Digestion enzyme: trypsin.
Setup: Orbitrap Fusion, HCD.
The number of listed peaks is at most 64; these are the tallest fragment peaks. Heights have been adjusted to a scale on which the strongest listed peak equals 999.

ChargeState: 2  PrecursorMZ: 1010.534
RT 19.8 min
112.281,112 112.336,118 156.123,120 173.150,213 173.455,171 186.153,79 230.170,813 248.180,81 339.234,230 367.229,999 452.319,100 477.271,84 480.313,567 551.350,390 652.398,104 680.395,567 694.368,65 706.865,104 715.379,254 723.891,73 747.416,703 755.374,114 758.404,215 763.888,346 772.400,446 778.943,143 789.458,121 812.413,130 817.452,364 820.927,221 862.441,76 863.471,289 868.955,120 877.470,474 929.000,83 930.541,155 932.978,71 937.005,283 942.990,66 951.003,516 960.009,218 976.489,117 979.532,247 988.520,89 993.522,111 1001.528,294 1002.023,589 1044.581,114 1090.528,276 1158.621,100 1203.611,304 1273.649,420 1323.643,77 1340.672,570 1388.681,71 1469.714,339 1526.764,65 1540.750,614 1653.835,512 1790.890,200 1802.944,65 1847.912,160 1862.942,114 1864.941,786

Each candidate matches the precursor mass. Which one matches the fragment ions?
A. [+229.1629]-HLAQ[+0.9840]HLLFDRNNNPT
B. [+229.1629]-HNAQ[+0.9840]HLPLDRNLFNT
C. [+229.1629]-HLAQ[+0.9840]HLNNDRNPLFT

[+229.1629]-HLAQ[+0.9840]HLNNDRNPLFT, candidate C. Per candidate, the matched b and y ions number 13 for A, 3 for B and 24 for C.

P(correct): 99%
Ions assigned: b1 = 367.229, whole tag = 230.170, y6 = 747.416, y13 = 1540.750, precursor-NH3++ = 1002.023, y11 = 1340.672, b4 = 680.395, b2 = 480.313, b14++ = 951.003, y14 = 1653.835, b13++ = 877.470, b11++ = 772.400, b9 = 1273.649, b3 = 551.350, b5 = 817.452, b11-NH3++ = 763.888, y12 = 1469.714, y10 = 1203.611, precursor-H2O++ = 1001.528, y9 = 1090.528, b10++ = 715.379, a1 = 339.234, b12++ = 820.927, b6 = 930.541, b12-NH3++ = 812.413, a5 = 789.458, b13-NH3++ = 868.955, y8 = 976.489, b7 = 1044.581, a4 = 652.398, b10-NH3++ = 706.865, a2 = 452.319, b8 = 1158.621, y4 = 477.271, y11-NH3 = 1323.643, y7 = 862.441, b11-NH3 = 1526.764